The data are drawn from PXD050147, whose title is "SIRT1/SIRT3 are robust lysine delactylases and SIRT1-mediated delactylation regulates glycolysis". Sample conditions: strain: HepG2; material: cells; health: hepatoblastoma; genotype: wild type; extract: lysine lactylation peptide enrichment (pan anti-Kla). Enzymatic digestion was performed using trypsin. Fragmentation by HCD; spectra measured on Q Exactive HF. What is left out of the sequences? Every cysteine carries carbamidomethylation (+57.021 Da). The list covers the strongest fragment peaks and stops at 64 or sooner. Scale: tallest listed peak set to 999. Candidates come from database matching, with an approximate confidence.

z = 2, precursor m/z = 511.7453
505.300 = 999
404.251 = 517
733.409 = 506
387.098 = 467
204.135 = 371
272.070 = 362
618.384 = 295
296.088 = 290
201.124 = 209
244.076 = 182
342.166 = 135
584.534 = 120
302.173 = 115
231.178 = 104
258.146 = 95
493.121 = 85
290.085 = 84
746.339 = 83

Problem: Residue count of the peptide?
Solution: Length: 8 residues.

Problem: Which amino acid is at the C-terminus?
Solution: K = lysine.

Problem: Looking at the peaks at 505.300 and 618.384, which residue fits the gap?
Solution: The distance between the peaks is 113.084, which fits the residue mass of leucine or isoleucine (L/I), 113.084.

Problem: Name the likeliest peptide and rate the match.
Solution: ECDITK(+72.02)GK (confidence 90%)

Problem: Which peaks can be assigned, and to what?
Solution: 204.135 -> y2+, 258.146 -> internal K(+72.02)G, 272.070 -> b2-H2O+, 290.085 -> b2+, 302.173 -> internal TK(+72.02), 387.098 -> b3-H2O+, 404.251 -> y3+, 505.300 -> y4+, 618.384 -> y5+, 733.409 -> y6+

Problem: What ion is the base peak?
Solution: m/z 505.300 = y4+; the last 4 residues (TKGK), charge 1+.

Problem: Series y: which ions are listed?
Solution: y2, y3, y4, y5 and y6.

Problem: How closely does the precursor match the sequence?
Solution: Calculation gives m/z 511.7448, hence an error of +1.0 ppm.

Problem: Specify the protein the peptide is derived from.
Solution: Peptidyl-prolyl cis-trans isomerase G (PPIG, Q13427), residues 548 to 555.